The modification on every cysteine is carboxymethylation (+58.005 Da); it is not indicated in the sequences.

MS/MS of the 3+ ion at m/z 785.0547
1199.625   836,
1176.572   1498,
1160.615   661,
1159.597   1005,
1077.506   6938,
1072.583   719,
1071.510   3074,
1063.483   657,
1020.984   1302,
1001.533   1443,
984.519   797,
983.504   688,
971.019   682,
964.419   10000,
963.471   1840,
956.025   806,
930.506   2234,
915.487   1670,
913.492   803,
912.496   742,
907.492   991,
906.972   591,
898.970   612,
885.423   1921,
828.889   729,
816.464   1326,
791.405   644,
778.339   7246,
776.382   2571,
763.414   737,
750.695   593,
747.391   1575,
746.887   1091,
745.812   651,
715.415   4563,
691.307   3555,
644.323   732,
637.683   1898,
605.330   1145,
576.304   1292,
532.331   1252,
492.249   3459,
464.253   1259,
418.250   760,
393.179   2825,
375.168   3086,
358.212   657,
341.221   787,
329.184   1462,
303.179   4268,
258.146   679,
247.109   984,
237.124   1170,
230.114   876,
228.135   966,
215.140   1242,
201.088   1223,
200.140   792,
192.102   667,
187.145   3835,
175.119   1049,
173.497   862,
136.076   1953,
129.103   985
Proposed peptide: AESSSSISSSASLSAANTPTVGVSR (90%)
Precursor mass error: +0.8 ppm
Matched intensity: 16%
Protein match: F-BAR domain only protein 2 (FCHO2, Q0JRZ9)
Species: Homo sapiens
Stretches of unproven order: A1-E2, S3-L13, P19-V21, G22-S24
Fragment annotation: 175.119 y(1) +R; 418.250 y(4) +GVS; 715.415 y(7) +PTV; 358.212 y(7)++; 816.464 y(8) +T; 930.506 y(9) +N; 1001.533 y(10) +A; 1072.583 y(11) +A; 1159.597 y(12) +S; 201.088 b(2) +AE; 912.496 y(9)-H2O; 913.492 y(9)-NH3; 984.519 y(10)-NH3
Likely also present: YTQVLWSGSEDQR (2+), giving 303.179 y(2); 393.179 b(3); 492.249 b(4); 605.330 b(5); 691.307 y(6); 778.339 y(7); 964.419 y(8); 1077.506 y(9); 1176.572 y(10)

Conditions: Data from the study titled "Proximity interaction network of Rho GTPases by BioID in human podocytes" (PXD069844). Material from Homo sapiens was analysed. Recorded for this sample: material: immortalized podocytes, streptavidin pulldown; treatment: BioID bait Rac1; genotype: wild type. Protein digestion was performed with trypsin. Spectra were acquired on Orbitrap Fusion.